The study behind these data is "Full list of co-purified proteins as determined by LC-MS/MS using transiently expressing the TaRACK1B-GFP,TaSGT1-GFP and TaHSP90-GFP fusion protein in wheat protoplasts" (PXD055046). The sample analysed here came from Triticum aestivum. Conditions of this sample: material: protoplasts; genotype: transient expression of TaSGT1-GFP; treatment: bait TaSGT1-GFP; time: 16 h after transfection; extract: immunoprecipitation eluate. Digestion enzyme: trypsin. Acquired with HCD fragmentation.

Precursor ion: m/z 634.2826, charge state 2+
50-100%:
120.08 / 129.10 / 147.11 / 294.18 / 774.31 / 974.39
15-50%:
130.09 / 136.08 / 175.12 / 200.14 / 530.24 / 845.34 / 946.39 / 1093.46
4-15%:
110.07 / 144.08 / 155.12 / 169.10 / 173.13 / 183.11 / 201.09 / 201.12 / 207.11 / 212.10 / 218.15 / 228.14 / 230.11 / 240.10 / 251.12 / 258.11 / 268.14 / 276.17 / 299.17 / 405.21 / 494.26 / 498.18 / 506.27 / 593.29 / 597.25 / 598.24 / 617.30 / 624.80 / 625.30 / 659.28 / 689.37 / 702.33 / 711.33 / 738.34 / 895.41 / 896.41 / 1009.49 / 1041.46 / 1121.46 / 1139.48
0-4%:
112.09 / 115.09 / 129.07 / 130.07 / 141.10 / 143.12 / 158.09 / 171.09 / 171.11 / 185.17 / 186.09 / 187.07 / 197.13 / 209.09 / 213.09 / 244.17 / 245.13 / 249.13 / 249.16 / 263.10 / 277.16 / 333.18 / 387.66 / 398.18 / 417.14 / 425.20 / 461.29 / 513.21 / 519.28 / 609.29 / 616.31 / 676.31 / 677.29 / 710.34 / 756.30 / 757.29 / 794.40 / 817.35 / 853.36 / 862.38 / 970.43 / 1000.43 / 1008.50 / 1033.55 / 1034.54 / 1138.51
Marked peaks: {"147.11": "y1+", "294.18": "y2+", "494.26": "y4+", "609.29": "y5+", "738.34": "y6+", "853.36": "y7+", "1000.43": "y8+", "268.14": "b2+", "530.24": "b4+", "659.28": "b5+", "774.31": "b6+", "387.66": "b6++", "845.34": "b7+", "974.39": "b8+", "1121.46": "b9+", "129.10": "y1-H2O+", "130.09": "y1-NH3+", "276.17": "y2-H2O+", "277.16": "y2-NH3+", "405.21": "y3-H2O+", "398.18": "b3-NH3+", "513.21": "b4-NH3+", "756.30": "b6-H2O+", "817.35": "a7+", "946.39": "a8+", "1093.46": "a9+", "187.07": "internal-DA", "201.09": "internal-AE", "263.10": "internal-FD", "112.09": "imm R-NH3", "120.08": "imm F"}
Best hit: (pyro)-QRFDEDAEFK
Match probability: 99%
Mods: cyclisation to pyroglutamate on the N-terminus
Mass error: -0.8 ppm
Matched intensity: 68%
Backbone bonds with an ion: 8 of 9
Observed mass: 1266.551 Da
Order taken from the database: Q1-R2